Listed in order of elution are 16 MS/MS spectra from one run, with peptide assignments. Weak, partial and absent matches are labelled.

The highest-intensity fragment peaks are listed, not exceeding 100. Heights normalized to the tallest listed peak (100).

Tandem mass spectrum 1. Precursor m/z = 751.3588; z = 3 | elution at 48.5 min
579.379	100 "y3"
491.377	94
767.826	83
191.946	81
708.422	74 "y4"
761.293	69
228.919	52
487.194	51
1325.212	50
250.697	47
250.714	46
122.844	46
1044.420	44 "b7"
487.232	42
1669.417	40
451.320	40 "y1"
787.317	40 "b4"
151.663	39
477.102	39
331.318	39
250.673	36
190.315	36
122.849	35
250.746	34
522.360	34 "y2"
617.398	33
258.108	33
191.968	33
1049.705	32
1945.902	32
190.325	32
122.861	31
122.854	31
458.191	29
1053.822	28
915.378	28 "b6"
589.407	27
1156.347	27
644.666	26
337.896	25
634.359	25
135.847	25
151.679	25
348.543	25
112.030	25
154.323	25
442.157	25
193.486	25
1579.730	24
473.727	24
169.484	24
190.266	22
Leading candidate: (+304.21)-ES(+79.97)GEGAEAEGATAEGAK(+304.21) (0.90)
Modified residues: a TMTpro tag on the N-terminus, phosphorylation on S2 and a TMTpro tag on K17
Backbone bonds with an ion: 7 of 16
From protein: Myristoylated alanine-rich C-kinase substrate (Marcks, P26645)
Taxon: Mus musculus

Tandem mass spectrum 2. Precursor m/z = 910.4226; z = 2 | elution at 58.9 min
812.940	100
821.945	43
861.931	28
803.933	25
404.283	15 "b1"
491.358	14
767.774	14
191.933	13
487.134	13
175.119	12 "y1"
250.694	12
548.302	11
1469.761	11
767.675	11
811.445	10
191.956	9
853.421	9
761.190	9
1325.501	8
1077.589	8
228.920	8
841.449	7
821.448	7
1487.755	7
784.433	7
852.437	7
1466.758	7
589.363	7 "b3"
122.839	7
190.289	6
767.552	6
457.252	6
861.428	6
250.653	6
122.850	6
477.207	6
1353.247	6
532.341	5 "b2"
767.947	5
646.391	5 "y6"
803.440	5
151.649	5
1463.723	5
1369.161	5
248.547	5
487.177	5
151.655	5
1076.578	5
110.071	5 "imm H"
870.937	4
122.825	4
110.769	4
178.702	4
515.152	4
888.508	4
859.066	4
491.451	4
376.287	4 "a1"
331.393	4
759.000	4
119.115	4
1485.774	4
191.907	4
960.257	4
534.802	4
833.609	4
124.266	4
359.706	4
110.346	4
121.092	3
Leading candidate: (+304.21)-VQGHNS(+79.97)S(+79.97)GTLSIR (0.50); else (+304.21)-VQGHNS(+79.97)SGTLS(+79.97)IR (0.10); else (+304.21)-VQGHNSS(+79.97)GTLS(+79.97)IR (0.10); else (+304.21)-VQGHNS(+79.97)SGT(+79.97)LSIR (0.10)

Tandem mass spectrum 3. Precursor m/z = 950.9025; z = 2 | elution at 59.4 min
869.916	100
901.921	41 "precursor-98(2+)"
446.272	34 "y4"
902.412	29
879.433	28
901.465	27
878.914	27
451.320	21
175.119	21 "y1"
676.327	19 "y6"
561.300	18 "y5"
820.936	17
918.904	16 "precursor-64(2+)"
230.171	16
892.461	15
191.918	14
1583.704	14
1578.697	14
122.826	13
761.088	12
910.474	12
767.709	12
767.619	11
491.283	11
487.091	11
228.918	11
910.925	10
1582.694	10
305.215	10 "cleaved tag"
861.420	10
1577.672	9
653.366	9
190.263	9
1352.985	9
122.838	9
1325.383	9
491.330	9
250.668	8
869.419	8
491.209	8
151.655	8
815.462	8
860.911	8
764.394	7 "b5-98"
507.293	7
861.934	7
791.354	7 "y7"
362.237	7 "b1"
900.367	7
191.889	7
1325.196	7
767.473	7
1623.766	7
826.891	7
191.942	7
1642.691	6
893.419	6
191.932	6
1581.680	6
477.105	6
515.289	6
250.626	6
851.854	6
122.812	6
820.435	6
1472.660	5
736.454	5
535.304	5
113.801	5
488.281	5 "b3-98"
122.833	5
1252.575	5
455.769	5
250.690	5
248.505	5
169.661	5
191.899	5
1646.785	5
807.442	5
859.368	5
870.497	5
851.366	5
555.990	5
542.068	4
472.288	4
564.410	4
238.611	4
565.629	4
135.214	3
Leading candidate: (+304.21)-GGS(+79.97)FEM(+15.99)TDDDSAIR (0.90); else (+304.21)-GGSFEM(+15.99)T(+79.97)DDDSAIR (0.05)
Modified residues: a TMTpro tag on the N-terminus, phosphorylation on S3 and oxidation on M6
Backbone bonds with an ion: 6 of 13

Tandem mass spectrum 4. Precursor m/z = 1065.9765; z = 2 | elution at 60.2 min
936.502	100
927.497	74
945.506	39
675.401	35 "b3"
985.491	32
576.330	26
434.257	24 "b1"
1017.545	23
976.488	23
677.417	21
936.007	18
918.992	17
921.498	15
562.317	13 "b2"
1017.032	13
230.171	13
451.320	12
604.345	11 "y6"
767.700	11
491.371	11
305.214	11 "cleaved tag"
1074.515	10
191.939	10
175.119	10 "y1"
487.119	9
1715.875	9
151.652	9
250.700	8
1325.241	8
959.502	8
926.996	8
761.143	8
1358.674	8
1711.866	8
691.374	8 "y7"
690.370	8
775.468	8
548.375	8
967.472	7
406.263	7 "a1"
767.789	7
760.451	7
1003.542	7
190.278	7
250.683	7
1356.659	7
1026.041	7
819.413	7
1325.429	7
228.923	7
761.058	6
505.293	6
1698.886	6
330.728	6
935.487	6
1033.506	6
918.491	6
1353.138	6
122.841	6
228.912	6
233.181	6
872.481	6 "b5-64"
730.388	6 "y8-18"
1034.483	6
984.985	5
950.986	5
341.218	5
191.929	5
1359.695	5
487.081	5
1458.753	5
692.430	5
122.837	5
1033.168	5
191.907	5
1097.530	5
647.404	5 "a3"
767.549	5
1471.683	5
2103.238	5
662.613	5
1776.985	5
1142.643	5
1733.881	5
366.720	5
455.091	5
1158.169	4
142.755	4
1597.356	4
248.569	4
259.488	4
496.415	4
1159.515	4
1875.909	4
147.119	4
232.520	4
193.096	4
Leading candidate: (+304.21)-EQLM(+15.99)NS(+79.97)S(+79.97)LGSGTASLR (0.65); else (+304.21)-EQLM(+15.99)NS(+79.97)SLGS(+79.97)GTASLR (0.15); else (+304.21)-EQLM(+15.99)NSS(+79.97)LGS(+79.97)GTASLR (0.05)
From protein: Disks large homolog 4 (Dlg4, Q62108)
Taxon: Mus musculus

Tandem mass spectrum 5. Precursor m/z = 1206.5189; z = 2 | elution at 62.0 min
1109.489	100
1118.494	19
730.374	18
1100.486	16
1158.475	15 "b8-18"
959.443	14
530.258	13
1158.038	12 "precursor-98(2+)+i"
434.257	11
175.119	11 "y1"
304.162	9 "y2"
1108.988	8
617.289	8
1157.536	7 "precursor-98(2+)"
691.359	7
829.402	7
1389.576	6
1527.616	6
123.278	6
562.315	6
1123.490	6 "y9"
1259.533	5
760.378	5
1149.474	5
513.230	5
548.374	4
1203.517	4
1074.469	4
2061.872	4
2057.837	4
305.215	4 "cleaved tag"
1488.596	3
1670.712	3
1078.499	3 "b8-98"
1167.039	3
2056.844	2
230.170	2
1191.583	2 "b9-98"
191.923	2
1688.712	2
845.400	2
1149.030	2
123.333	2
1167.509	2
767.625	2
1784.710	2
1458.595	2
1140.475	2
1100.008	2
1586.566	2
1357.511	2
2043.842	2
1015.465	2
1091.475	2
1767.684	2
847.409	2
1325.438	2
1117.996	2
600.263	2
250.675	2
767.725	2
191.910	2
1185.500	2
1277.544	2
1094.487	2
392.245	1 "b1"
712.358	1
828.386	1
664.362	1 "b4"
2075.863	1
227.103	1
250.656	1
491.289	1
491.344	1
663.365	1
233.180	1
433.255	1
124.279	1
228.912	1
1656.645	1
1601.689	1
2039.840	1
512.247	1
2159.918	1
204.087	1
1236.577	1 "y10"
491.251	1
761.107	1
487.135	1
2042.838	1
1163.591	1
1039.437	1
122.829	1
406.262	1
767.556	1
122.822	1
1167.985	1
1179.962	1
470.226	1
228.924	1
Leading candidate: (+304.21)-SSGQES(+79.97)ESIPEYTAEEER (0.70); else (+304.21)-SSGQESES(+79.97)IPEYTAEEER (0.20)
From protein: Protein prune homolog 2 (Prune2, Q52KR3)
Taxon: Mus musculus

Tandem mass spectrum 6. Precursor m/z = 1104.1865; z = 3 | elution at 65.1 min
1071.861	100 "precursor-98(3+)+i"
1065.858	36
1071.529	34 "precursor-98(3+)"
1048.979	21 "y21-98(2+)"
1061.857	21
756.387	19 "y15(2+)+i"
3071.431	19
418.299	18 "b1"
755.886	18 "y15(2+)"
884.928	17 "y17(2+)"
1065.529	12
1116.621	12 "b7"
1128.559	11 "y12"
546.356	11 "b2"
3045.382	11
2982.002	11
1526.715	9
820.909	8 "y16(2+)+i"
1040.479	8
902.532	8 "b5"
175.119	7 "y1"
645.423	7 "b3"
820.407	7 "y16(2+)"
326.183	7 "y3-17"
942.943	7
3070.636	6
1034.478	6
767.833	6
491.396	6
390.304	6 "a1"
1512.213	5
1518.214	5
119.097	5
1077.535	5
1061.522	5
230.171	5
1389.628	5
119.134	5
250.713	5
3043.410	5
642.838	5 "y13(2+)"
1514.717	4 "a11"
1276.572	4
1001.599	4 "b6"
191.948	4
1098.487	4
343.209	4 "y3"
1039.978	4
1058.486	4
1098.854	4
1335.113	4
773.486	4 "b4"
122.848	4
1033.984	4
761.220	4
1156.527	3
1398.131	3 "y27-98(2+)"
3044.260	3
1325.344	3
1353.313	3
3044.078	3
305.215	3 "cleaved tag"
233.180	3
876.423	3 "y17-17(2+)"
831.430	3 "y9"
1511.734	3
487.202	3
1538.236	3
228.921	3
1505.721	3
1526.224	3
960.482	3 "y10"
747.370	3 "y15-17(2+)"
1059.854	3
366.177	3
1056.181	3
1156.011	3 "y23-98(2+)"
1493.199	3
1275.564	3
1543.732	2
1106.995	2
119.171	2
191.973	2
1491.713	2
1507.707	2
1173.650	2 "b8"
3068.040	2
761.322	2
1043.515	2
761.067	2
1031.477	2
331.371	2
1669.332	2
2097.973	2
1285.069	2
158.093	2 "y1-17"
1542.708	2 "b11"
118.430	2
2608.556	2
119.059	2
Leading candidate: (+304.21)-IQVQEVDGS(+79.97)SDEEPERPAEASATSAPAR (0.65); else (+304.21)-IQVQEVDGSS(+79.97)DEEPERPAEASATSAPAR (0.35)
From protein: Sperm-associated antigen 1 (Spag1, Q80ZX8)
Taxon: Mus musculus

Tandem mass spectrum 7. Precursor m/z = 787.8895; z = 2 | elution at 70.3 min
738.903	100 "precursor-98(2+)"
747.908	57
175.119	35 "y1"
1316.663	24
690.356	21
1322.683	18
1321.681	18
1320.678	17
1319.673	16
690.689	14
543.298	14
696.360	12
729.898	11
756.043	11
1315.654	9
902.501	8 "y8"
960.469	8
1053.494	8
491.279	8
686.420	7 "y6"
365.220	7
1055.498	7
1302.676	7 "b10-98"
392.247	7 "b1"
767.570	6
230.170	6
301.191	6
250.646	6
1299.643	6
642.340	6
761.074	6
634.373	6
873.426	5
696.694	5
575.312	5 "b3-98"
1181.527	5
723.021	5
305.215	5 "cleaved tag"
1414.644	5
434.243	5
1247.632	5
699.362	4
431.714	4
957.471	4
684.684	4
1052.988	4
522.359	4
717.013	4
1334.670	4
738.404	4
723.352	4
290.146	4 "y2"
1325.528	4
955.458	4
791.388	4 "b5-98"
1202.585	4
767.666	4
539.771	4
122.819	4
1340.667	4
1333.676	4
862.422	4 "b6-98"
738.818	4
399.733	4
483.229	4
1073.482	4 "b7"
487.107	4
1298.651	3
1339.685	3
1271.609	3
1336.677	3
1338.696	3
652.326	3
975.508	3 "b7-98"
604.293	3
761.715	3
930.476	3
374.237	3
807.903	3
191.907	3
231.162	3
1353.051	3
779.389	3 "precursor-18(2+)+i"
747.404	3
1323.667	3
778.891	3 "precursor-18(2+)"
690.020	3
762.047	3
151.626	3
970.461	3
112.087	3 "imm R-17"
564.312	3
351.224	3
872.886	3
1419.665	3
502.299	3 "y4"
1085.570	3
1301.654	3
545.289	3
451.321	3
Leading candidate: (+304.21)-SNS(+79.97)SEALLVDR (0.95)
Modified residues: a TMTpro tag on the N-terminus and phosphorylation on S3
Backbone bonds with an ion: 6 of 10
From protein: Coiled-coil domain-containing protein 120 (Ccdc120, A2AEV7)
Taxon: Mus musculus

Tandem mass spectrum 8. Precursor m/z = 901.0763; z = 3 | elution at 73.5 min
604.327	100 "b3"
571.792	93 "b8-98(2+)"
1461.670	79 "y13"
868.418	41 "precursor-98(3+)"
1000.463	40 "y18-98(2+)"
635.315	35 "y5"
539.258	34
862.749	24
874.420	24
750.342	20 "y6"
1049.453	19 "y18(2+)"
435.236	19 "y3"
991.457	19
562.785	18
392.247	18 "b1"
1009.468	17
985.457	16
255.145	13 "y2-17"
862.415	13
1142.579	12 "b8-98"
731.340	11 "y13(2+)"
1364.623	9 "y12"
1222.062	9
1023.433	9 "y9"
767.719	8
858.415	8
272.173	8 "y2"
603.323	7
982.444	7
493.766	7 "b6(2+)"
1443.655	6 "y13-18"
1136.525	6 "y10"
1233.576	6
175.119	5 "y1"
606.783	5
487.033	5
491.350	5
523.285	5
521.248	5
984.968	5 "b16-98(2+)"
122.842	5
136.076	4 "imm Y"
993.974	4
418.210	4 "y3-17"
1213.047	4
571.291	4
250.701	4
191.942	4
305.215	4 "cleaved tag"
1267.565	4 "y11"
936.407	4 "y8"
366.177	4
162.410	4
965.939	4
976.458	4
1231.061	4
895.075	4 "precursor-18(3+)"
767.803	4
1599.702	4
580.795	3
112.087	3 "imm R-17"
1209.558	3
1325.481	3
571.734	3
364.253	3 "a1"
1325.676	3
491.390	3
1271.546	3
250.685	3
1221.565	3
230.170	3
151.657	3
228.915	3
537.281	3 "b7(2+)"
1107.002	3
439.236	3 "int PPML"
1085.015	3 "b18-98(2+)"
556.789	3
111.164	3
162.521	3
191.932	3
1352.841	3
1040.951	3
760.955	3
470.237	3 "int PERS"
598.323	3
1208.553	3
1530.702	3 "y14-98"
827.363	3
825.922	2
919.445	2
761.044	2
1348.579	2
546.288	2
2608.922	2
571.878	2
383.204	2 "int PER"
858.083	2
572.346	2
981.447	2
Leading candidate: (+304.21)-SPDPERSS(+79.97)PPMLSADDAEYPR (0.98)
Modified residues: a TMTpro tag on the N-terminus and phosphorylation on S8
Backbone bonds with an ion: 15 of 20
From protein: SRC kinase signaling inhibitor 1 (Srcin1, A0A140LHX7)
Taxon: Mus musculus

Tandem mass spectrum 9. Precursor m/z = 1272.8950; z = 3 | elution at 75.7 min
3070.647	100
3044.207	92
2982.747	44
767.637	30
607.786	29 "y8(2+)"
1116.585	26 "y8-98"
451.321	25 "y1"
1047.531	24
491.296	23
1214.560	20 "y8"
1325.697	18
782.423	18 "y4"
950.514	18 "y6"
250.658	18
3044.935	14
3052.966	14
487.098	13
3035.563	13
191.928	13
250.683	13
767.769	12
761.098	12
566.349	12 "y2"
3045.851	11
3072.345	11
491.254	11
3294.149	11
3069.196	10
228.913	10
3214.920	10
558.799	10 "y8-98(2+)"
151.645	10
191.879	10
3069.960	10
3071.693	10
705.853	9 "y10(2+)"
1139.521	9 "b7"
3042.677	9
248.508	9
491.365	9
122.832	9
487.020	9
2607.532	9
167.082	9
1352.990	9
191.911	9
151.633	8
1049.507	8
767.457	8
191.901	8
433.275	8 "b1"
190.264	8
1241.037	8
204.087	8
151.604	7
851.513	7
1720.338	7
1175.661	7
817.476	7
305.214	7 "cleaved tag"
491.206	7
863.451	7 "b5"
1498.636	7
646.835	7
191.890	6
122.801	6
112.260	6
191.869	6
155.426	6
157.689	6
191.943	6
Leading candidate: (+304.21)-QTAEEM(+15.99)EGQSQEADGVNTT(+79.97)PVPS(+79.97)PASEDK(+304.21) (0.55); else (+304.21)-QTAEEM(+15.99)EGQS(+79.97)QEADGVNTTPVPS(+79.97)PASEDK(+304.21) (0.20); else (+304.21)-QTAEEM(+15.99)EGQSQEADGVNT(+79.97)TPVPS(+79.97)PASEDK(+304.21) (0.15)
From protein: Mono-ADP ribosylhydrolase 2 (Macrod2, A2AS33)
Taxon: Mus musculus

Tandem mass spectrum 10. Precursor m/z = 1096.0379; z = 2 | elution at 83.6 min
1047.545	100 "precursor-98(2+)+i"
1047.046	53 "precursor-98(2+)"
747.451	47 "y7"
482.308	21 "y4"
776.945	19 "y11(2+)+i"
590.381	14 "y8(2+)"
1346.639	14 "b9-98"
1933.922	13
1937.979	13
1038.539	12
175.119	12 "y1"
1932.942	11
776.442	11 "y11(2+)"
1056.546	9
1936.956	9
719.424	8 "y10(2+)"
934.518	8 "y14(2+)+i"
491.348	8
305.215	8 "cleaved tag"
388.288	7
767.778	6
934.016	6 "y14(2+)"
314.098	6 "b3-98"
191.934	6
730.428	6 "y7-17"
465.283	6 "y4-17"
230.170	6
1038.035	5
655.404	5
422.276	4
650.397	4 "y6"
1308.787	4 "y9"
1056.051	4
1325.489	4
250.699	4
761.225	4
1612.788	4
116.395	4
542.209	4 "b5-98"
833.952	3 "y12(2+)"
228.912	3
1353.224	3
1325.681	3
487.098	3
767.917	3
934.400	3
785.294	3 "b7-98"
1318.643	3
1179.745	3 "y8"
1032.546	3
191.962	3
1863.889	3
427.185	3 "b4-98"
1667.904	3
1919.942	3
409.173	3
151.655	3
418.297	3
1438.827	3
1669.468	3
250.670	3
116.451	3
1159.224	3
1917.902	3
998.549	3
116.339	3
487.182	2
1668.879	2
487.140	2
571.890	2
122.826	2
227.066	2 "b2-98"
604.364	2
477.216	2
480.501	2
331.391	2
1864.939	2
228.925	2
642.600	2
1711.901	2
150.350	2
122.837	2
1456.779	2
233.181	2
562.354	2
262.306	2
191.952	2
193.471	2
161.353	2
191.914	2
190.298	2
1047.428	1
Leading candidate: (+42.01)-S(+79.97)DSLDNEEK(+304.21)PPAPPLR (0.95); else (+42.01)-SDS(+79.97)LDNEEK(+304.21)PPAPPLR (0.05)
Modified residues: acetylation on the N-terminus, phosphorylation on S1 and a TMTpro tag on K9
Backbone bonds with an ion: 10 of 15
From protein: Serine/threonine-protein kinase PAK 3 (Pak3, Q61036)
Taxon: Mus musculus

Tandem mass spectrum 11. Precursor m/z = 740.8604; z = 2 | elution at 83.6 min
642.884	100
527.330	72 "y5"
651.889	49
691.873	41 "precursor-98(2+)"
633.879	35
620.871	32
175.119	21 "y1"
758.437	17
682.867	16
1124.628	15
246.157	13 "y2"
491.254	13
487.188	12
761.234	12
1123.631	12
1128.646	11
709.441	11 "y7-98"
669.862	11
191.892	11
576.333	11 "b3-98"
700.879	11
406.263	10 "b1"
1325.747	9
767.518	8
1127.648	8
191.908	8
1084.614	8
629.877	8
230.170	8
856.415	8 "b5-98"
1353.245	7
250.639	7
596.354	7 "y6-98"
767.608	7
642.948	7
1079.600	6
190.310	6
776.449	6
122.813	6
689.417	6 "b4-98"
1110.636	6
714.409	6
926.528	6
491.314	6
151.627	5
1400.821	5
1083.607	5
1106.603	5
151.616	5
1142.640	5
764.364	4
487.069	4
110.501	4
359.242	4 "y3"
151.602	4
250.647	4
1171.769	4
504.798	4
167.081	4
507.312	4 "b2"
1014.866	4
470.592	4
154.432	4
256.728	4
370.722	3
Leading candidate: (+304.21)-TTS(+79.97)IS(+79.97)PALAR (0.95)
Modified residues: a TMTpro tag on the N-terminus, phosphorylation on S3 and phosphorylation on S5
Backbone bonds with an ion: 6 of 9
From protein: Traf2 and NCK-interacting protein kinase (Tnik, P83510)
Taxon: Mus musculus

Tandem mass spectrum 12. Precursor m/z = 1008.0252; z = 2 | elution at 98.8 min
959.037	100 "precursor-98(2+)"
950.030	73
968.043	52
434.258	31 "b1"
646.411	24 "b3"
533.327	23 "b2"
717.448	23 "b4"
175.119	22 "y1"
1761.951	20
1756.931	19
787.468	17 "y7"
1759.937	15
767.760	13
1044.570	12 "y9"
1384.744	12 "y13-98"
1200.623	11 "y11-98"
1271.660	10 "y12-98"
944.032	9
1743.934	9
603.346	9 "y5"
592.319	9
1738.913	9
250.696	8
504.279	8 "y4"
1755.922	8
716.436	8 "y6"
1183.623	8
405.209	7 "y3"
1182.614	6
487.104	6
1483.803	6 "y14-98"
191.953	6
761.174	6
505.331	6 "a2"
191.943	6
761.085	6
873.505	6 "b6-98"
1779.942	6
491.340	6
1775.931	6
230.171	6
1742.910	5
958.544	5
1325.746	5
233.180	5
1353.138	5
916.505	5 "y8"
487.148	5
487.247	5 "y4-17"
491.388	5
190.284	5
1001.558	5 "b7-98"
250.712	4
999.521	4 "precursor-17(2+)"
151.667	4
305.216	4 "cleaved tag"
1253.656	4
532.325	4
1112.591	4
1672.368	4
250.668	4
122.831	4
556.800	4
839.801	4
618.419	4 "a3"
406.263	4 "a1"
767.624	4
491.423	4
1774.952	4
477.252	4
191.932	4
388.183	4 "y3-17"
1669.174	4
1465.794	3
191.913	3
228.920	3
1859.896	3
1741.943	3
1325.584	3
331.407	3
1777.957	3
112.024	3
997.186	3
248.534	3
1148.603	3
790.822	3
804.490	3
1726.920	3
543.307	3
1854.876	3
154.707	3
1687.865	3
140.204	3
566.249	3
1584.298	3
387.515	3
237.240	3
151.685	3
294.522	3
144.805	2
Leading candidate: (+304.21)-EVLASS(+79.97)QEALVVTER (0.90); else (+304.21)-EVLAS(+79.97)SQEALVVTER (0.10)
Modified residues: a TMTpro tag on the N-terminus and phosphorylation on S6
Backbone bonds with an ion: 12 of 14
From protein: Gremlin-2 (Grem2, O88273)
Taxon: Mus musculus

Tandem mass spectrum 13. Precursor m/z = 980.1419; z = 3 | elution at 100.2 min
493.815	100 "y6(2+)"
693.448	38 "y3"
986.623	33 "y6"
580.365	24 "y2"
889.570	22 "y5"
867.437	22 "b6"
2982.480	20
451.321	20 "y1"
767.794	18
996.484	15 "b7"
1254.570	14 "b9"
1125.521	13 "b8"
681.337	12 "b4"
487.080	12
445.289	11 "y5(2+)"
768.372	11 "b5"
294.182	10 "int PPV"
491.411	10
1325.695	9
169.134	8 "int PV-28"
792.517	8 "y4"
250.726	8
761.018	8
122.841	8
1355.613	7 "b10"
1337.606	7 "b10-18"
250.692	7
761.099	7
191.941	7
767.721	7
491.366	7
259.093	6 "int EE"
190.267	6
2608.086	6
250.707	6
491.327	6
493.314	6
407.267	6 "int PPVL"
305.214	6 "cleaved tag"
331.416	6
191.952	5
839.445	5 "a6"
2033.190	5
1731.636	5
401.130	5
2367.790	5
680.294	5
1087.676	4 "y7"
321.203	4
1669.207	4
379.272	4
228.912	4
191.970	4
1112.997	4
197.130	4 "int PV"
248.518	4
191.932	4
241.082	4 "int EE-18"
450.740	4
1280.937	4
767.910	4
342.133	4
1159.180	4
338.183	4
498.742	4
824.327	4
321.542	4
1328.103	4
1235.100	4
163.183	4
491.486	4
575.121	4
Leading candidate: (+304.21)-SSSDSVEEETVDS(+79.97)DTPPVLEK(+304.21) (0.85); else (+304.21)-SSSDSVEEETVDSDT(+79.97)PPVLEK(+304.21) (0.05)
Modified residues: a TMTpro tag on the N-terminus, phosphorylation on S13 and a TMTpro tag on K21
Backbone bonds with an ion: 14 of 20
From protein: MKIAA3013 protein (Scaf11, Q6ZPE9)
Taxon: Mus musculus

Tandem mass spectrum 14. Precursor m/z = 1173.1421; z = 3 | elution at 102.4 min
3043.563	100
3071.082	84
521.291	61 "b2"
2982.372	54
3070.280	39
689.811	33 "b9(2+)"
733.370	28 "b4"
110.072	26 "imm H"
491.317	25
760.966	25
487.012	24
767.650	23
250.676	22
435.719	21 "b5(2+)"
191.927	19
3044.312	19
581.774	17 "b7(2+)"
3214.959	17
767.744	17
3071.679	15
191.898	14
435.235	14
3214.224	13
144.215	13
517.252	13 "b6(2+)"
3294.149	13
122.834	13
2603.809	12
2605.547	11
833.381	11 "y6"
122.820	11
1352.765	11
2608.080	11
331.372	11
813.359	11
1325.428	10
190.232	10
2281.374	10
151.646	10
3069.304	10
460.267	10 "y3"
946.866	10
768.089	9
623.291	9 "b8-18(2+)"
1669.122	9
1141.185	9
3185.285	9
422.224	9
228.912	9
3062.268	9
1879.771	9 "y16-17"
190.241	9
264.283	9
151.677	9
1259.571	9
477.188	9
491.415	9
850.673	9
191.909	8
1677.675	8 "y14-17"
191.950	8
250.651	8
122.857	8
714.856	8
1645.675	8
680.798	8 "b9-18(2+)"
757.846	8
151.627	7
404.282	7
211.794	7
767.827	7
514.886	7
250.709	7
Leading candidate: (+304.21)-TDPDHYETDY(+79.97)TTGGESC(+57.02)EELEEDWVR (0.60); else (+304.21)-TDPDHYET(+79.97)DYTTGGESC(+57.02)EELEEDWVR (0.25)
From protein: Occludin (Ocln, Q61146)
Taxon: Mus musculus

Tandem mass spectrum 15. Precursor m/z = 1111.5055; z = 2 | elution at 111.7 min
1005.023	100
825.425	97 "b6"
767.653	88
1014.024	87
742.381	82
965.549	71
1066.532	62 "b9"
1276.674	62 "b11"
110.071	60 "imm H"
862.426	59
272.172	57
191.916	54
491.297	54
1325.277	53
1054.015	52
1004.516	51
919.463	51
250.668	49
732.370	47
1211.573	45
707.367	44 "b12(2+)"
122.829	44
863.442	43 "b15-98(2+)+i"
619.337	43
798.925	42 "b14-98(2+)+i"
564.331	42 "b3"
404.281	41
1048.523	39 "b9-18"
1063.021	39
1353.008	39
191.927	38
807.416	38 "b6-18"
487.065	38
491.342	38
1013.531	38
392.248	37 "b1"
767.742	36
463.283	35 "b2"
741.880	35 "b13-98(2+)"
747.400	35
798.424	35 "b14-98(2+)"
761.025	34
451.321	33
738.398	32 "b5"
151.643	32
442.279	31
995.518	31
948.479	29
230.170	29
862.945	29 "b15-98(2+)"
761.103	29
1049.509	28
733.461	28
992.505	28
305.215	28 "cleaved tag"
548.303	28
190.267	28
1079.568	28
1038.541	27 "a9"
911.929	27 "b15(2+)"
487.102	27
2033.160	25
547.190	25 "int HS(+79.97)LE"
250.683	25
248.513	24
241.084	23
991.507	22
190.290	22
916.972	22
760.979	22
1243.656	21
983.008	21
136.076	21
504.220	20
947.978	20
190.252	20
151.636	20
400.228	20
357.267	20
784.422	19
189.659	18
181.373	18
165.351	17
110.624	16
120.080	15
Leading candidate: (+304.21)-SATSSSPGSPLHS(+79.97)LET(+79.97)SL (0.45); else (+304.21)-SATSSSPGSPIHS(+79.97)LET(+79.97)SL (0.30); else (+304.21)-SATSSSPGSPIHS(+79.97)LETS(+79.97)L (0.25)

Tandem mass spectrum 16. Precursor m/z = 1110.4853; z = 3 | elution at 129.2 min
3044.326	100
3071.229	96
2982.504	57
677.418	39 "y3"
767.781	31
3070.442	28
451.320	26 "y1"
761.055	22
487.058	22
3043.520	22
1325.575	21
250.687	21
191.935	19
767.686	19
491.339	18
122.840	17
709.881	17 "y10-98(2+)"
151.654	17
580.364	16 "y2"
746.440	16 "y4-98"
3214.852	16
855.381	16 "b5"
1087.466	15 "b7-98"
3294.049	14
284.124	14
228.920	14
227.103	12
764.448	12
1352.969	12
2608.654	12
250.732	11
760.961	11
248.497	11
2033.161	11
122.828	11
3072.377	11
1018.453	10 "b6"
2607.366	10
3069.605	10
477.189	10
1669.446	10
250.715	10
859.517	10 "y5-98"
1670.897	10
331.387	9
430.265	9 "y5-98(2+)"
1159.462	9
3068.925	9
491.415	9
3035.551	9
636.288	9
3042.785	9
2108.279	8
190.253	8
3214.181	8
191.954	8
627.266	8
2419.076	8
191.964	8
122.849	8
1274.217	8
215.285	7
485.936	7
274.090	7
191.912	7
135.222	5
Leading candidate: (+304.21)-SSC(+57.02)SEYS(+79.97)PSIESDPEGFEIS(+79.97)PEK(+304.21) (0.85)
Modified residues: a TMTpro tag on the N-terminus, carbamidomethylation on C3, phosphorylation on S7, phosphorylation on S20 and a TMTpro tag on K23
Backbone bonds with an ion: 5 of 22
From protein: Protein piccolo (Pclo, Q9QYX7)
Taxon: Mus musculus

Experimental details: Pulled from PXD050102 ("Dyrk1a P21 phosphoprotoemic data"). The origin of the sample is Mus musculus. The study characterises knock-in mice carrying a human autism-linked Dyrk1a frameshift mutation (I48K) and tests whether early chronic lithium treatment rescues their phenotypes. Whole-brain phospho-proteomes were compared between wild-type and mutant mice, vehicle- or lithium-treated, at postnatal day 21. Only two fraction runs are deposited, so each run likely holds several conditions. Experimental condition: material: whole brain; time: postnatal day 21; extract: phosphopeptide immunoaffinity enrichment. Protein digestion was performed with trypsin. MS/MS on Orbitrap Fusion, fragmentation by HCD.